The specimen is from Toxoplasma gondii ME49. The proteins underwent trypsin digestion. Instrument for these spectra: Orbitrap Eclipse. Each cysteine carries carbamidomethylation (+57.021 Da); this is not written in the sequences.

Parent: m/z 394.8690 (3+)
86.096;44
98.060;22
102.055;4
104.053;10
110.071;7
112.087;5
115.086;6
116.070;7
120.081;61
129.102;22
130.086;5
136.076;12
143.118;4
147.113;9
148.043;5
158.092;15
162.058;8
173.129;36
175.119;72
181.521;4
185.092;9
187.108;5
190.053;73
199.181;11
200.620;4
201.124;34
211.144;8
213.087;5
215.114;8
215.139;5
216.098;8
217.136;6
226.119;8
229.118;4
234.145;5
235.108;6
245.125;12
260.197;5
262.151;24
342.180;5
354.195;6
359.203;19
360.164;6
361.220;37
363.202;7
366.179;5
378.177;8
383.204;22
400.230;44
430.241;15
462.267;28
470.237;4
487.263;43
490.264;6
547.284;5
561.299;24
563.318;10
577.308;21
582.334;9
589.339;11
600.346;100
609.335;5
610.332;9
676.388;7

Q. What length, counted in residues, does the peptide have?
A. Number of residues: 10.

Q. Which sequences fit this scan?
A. MKEANFTVSR (0.99)

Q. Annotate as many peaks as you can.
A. [(102.055, "imm(E)"), (104.053, "imm(M)"), (112.087, "imm(R-NH3)"), (120.081, "imm(F)"), (158.092, "y1-NH3+"), (175.119, "y1+"), (245.125, "y2-NH3+"), (262.151, "y2+"), (361.220, "y3+"), (462.267, "y4+"), (609.335, "y5+")]

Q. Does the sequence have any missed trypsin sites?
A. 1; cleavage was missed after K2.

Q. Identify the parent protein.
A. RNA helicase (TGME49_256770, A0A125YSV6), residues 281 to 290.

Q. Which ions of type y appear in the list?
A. y1, y2, y3, y4 and y5.